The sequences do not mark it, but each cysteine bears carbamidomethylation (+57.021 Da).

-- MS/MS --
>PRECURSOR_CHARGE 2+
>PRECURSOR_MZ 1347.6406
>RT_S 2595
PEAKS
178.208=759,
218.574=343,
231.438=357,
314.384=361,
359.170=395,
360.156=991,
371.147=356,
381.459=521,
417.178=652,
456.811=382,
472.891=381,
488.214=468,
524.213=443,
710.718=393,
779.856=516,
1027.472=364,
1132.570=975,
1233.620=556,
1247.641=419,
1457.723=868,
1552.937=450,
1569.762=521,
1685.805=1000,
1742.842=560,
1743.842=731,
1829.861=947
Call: AGPFDYTISGPMPDITESTTNAGPVR
Confidence in the match: 0.60
Also possible: other, 0.40
Observed mass: 2693.267 Da
Fragment assignments: 360.16 = int. PFD | 417.18 = int. GPFD | 488.21 = b5 | 1132.57 = y11 | 1457.72 = y14 | 1685.81 = y16 | 1742.84 = y17 | 1743.84 = y17+i | 1829.86 = y18

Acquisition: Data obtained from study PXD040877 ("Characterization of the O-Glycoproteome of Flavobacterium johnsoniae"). The sample was prepared from Flavobacterium johnsoniae UW101. Sample details: strain: UW101; extract: SDS-PAGE gel bands, trypsin digest. enzyme=trypsin. Spectra were acquired on Orbitrap Fusion Lumos.